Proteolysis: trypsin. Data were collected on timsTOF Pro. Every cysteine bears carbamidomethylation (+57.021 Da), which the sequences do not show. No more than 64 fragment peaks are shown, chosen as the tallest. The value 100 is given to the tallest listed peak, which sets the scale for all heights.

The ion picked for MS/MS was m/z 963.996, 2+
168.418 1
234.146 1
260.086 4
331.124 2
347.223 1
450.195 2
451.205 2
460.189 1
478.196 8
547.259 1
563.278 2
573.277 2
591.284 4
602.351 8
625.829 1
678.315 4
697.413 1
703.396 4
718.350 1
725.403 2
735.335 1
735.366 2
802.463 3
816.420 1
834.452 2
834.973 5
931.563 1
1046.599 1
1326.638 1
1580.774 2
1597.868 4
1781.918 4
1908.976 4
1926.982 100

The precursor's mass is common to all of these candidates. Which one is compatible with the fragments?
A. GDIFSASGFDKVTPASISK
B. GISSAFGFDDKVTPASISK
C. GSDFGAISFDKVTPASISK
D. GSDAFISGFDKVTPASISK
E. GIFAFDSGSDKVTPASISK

D

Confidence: confident, 99%
Peak assignments: 234.146 is y2+, 260.086 is b3+, 331.124 is b4+, 347.223 is y3+, 450.195 is a5+, 460.189 is b5-H2O+, 478.196 is b5+, 573.277 is b6-H2O+, 591.284 is b6+, 602.351 is y6+, 678.315 is b7+, 703.396 is y7+, 725.403 is y14++, 735.335 is b8+, 802.463 is y8+, 834.452 is y16++, 1580.774 is b16+, 1926.982 is precursor+